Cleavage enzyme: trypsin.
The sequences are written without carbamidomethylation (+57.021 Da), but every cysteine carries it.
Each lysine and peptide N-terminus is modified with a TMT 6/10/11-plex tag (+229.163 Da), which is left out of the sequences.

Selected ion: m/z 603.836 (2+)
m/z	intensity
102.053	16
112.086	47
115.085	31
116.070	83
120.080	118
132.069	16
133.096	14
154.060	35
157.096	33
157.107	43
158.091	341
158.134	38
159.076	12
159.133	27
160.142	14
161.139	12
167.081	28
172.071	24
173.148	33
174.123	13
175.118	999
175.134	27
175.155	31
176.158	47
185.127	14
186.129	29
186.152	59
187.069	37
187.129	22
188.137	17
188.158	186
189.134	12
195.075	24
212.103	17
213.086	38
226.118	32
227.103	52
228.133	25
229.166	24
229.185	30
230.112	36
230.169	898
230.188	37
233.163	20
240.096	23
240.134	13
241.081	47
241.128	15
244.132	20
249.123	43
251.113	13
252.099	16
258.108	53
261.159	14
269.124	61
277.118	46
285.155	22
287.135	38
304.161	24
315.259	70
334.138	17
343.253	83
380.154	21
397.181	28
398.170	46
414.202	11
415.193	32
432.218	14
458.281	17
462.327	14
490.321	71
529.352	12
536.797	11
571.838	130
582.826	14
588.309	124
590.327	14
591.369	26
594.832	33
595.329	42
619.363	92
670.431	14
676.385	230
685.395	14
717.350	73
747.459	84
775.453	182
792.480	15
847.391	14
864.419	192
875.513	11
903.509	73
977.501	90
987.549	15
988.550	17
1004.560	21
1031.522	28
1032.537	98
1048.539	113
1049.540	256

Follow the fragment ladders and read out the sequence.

Given a precursor m/z of 603.836 and a charge of 2+, the neutral mass equals 1205.657 Da.

The y series is read from the C-terminus and starts from water plus a proton (19.018):
y1 175.118: +156.100 = R
y2 304.161: +129.043 = E
y3 432.218: +128.057 = Q
y ion 588.309: +156.091 = a gap that may be R, or G + V (this step gives no order)
y ion 717.350: +129.041 = E
y ion 864.419: +147.069 = F
Whole peptide (MH+) minus the last y ion: 342.25 = L/I with the terminal +229.16

Here is the b series, read from the N-terminus and starting from a proton (1.007):
b1 343.253: +342.246 = L/I with the terminal +229.16
b2 490.321: +147.068 = F
b3 619.363: +129.042 = E
b4 676.385: +57.022 = G
b5 775.453: +99.068 = V
b6 903.509: +128.056 = Q
From the final b ion to the whole peptide (MH+ minus water): 285.15 = a gap that may be E + R, or V + W (this step gives no order)

The assignment is LFEGVQER, and calculation gives its mass as 1205.661 Da. These steps cannot tell L from I.

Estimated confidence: confident, 99%
Interpreted peaks: 102.053: immonium E; 112.086: immonium R-NH3; 120.080: immonium F; 157.096: int. GV; 157.107: y1-H2O; 158.091: y1-NH3; 159.076: int. EG-CO; 175.118: y1; 187.069: int. EG; 228.133: int. VQ; 230.112: int. QE-CO; 230.169: cleaved tag; 240.096: int. QE-H2O; 249.123: int. FE-CO; 258.108: int. QE; 277.118: int. FE; 285.155: int. GVQ; 287.135: y2-NH3; 304.161: y2; 315.259: a1; 334.138: int. FEG; 343.253: b1; 415.193: y3-NH3; 432.218: y3; 462.327: a2; 490.321: b2; 588.309: y5; 591.369: a3; 594.832: p-H2O^2; 595.329: p-H2O^2 M+1; 619.363: b3; 676.385: b4; 717.350: y6; 747.459: a5; 775.453: b5; 847.391: y7-NH3; 864.419: y7; 875.513: a6; 903.509: b6